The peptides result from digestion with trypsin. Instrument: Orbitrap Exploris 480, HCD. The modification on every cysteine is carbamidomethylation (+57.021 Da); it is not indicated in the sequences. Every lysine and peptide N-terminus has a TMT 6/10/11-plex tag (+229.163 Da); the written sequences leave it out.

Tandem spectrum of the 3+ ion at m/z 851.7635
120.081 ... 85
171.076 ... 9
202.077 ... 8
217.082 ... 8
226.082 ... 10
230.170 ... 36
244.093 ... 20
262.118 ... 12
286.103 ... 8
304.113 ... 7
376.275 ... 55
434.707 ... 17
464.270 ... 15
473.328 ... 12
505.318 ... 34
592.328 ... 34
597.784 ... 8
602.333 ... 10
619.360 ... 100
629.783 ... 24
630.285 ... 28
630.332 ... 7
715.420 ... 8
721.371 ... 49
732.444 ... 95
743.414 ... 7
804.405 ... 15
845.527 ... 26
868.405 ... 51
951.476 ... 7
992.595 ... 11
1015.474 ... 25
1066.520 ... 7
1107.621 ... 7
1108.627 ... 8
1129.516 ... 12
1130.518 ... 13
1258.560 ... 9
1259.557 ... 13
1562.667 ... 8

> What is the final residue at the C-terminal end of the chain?
Lysine (K)

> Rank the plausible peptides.
SFQEM[+15.9949]FNESTDFIINEK
Certainty: fairly confident, 90%

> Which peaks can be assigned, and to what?
- 619.360: y3+
- 732.444: y4+
- 120.081: immonium F
- 376.275: y1+
- 868.405: b5+
- 721.371: b4+
- 230.170: cleaved tag
- 505.318: y2+
- 592.328: b3+
- 845.527: y5+
- 1015.474: b6+
- 244.093: internal-NE
- 464.270: b2+
- 804.405: b5-CH4SO+
- 1130.518: b7+ M+1
- 1259.557: b8+ M+1
- 262.118: internal-FN
- 1129.516: b7+
- 992.595: y6+
- 602.333: y3-NH3+
- 226.082: internal-NE-H2O
- 1258.560: b8+
- 1108.627: y7+ M+1
- 217.082: internal-ES
- 715.420: y4-NH3+
- 286.103: internal-STD-H2O
- 304.113: internal-STD
- 1107.621: y7+
- 951.476: b6-CH4SO+

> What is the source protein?
DNA-binding protein (AOB46_18945, A0A0N0ZV13, Chryseobacterium indologenes), residues 69 to 85 (not unique: other genes encoding it, 2).

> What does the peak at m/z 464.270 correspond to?
The ion b2+ accounts for m/z 464.270: the first 2 residues (SF), charge 1+.